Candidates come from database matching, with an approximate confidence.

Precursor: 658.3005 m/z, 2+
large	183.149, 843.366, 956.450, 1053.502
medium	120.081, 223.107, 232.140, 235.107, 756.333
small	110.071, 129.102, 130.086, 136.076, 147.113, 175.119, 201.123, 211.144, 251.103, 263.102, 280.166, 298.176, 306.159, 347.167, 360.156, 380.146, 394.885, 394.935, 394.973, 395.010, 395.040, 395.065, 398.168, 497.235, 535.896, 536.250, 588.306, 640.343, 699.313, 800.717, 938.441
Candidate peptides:
* DFPLSGYTEMR: very high
PTMs: none
Precursor error: -3.8 ppm
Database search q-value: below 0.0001
Protein: NADH dehydrogenase [ubiquinone] iron-sulfur protein 3, mitochondrial (A0A3Q0KJ51)
Protein positions: 192-202
Observed mass: 1314.586 Da
Order taken from the database: D1-F2, T8-E9
Matched peaks:
120.081  immonium F
136.076  immonium Y
175.119  y1
183.149  int. PL-CO
201.123  int. LS
211.144  int. PL
235.107  a2
263.102  b2
280.166  int. PLS-H2O
298.176  int. PLS
306.159  y2
360.156  b3
536.250  y4
699.313  y5
756.333  y6
843.366  y7
938.441  y8-H2O
956.450  y8
1053.502  y9

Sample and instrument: In terms of species, the sample is from Schistosoma mansoni. The sample: material: esophageal fragment of adult worm; time: adult, 45 days after mouse infection. The sample was digested using trypsin. Instrument for these spectra: Q Exactive HF.